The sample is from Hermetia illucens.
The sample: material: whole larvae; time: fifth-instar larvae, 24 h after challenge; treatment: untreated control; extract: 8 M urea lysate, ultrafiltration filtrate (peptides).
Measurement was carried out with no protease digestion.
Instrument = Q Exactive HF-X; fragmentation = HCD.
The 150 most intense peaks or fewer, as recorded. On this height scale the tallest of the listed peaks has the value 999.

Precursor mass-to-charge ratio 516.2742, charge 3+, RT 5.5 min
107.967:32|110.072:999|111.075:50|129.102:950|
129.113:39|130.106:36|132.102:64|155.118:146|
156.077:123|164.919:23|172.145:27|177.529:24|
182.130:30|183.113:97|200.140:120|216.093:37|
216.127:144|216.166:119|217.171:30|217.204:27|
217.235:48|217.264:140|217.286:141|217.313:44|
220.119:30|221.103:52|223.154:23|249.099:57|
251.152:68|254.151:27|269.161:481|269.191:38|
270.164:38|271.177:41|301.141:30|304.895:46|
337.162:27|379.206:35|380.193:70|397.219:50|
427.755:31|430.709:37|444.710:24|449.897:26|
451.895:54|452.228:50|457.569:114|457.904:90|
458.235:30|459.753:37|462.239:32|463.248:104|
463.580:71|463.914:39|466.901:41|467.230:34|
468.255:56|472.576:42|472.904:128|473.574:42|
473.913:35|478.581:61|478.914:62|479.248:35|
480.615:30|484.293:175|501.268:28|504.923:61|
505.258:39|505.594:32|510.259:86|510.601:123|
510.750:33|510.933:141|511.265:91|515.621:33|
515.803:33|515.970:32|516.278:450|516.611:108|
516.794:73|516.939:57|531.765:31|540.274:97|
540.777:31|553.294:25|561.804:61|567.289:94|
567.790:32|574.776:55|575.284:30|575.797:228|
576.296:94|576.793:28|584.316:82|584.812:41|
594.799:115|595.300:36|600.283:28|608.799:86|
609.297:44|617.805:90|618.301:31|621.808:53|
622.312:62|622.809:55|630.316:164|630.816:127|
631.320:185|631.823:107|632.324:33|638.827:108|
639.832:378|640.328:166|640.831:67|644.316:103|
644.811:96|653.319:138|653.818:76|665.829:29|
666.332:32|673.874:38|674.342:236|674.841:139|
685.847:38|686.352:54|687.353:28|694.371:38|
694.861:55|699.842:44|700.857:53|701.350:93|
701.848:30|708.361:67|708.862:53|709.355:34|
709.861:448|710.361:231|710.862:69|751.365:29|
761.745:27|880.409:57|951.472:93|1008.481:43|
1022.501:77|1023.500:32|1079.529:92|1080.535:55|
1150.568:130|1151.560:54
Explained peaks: 132.102 y1+ +L, 269.161 y2+ +H, 397.219 y3+ +Q, 468.255 y4+ +A, 510.259 y8++, 574.776 y9++ +E, 638.827 y10++ +K, 674.342 y11++ +A, 449.897 y11+++, 709.861 y12++ +A, 473.574 y12+++, 200.140 b2+ +KA, 271.177 b3+ +A, 575.797 b10++, 639.832 b11++ +Q, 708.361 b12++ +H, 251.152 y2-H2O+, 379.206 y3-H2O+, 380.193 y3-NH3+, 630.316 y10-NH3++, 665.829 y11-NH3++, 700.857 y12-H2O++, 701.350 y12-NH3++, 182.130 b2-H2O+, 183.113 b2-NH3+, 254.151 b3-NH3+, 531.765 b9-NH3++, 567.289 b10-NH3++, 631.320 b11-NH3++, 699.842 b12-NH3++, 172.145 a2+, 510.601 parent-NH3+++, 516.278 parent+++, 337.162 internal-HAQ, 110.072 imm H, 129.113 imm R, 111.075 imm H M+1, 270.164 y2+ M+1, 473.913 y12+++ M+1, 510.933 parent-NH3+++ M+1, 511.265 parent-NH3+++ M+2, 516.611 parent+++ M+1, 567.790 b10-NH3++ M+1, 576.296 b10++ M+1, 576.793 b10++ M+2, 630.816 y10-NH3++ M+1, 631.823 b11-NH3++ M+1, 632.324 b11-NH3++ M+2, 666.332 y11-NH3++ M+1, 674.841 y11++ M+1, 701.848 y12-NH3++ M+1, 708.862 b12++ M+1, 710.361 y12++ M+1, 710.862 y12++ M+2
Top hit: KAAKEEREHAQHL
Assignment confidence: almost certain
Mods: none; Formula: C65H107N23O21; Theoretical neutral mass: 1545.8012 Da; Error: -0.3 ppm; Share of listed intensity explained: 50%; Bond coverage: 9 of 12; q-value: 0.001; Precursor neutral mass: 1545.801 Da; Residues whose order the peaks leave open: E6-H9